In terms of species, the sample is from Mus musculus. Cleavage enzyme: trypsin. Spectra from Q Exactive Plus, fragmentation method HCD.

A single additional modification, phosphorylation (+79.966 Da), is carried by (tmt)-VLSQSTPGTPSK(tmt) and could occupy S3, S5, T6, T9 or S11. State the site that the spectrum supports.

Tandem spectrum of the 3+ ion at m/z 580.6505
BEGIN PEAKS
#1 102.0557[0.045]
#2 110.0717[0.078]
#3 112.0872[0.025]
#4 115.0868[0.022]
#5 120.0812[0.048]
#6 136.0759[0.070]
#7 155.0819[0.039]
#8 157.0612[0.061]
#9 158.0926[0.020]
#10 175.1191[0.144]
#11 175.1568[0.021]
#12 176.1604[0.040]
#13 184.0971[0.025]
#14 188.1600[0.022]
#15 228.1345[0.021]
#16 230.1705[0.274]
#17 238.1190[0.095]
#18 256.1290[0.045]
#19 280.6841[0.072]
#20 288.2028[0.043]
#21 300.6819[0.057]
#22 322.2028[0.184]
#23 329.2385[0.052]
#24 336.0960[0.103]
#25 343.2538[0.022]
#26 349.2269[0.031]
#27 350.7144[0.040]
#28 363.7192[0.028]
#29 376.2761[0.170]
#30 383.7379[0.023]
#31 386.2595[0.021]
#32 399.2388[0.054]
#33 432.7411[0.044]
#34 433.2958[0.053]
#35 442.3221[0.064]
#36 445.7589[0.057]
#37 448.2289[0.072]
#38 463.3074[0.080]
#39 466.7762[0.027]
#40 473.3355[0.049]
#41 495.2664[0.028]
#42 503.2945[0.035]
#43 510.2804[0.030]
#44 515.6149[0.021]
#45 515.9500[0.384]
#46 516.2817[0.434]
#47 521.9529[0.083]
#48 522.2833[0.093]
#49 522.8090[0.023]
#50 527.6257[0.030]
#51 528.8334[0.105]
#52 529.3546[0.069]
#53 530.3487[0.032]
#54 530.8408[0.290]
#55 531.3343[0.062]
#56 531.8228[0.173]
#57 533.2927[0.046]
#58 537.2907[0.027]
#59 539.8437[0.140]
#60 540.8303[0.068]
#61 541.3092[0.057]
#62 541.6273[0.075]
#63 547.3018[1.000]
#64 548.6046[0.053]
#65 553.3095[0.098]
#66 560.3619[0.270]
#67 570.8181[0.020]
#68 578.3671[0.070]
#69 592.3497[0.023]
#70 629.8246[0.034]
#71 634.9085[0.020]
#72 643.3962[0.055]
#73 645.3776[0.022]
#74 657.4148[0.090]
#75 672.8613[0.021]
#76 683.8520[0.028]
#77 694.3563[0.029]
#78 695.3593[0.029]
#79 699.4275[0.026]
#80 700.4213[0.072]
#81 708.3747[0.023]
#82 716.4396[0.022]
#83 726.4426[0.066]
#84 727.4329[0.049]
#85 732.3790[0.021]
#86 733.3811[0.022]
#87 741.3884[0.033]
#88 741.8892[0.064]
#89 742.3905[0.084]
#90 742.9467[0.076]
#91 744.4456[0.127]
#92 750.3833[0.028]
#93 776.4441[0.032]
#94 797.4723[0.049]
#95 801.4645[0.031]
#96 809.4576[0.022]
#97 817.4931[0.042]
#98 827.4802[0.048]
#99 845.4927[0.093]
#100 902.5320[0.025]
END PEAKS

Localized to T9: (tmt)-VLSQSTPGT(ph)PSK(tmt). For y3++ at 280.6841, y2 at 463.3074 and y3 at 560.3619, T9 gives a match and placement on S11 gives none. Ion evidence (y6++ at 448.2289 and b6 at 845.4927) fits T9, not T6. Localization to T9 is in line with y6++ at 448.2289, b5 at 744.4456 and b6 at 845.4927; localization to S5 is not.

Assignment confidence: confident
Fragment matches: intact tag 230.1705, int TPG-H2O 238.1190, int TPG 256.1290, y3++ 280.6841, y4-H3PO4++ 322.2028, b1 329.2385, int PGT(ph) 336.0960, y5-H3PO4++ 350.7144, y1 376.2761, y6-H3PO4++ 399.2388, b2 442.3221, y6++ 448.2289, y2 463.3074, b3 529.3546, y3 560.3619, y4-H3PO4 643.3962, b4 657.4148, y5-H3PO4 700.4213, b5 744.4456, y6-H3PO4 797.4723, a6 817.4931, b6-H2O 827.4802, b6 845.4927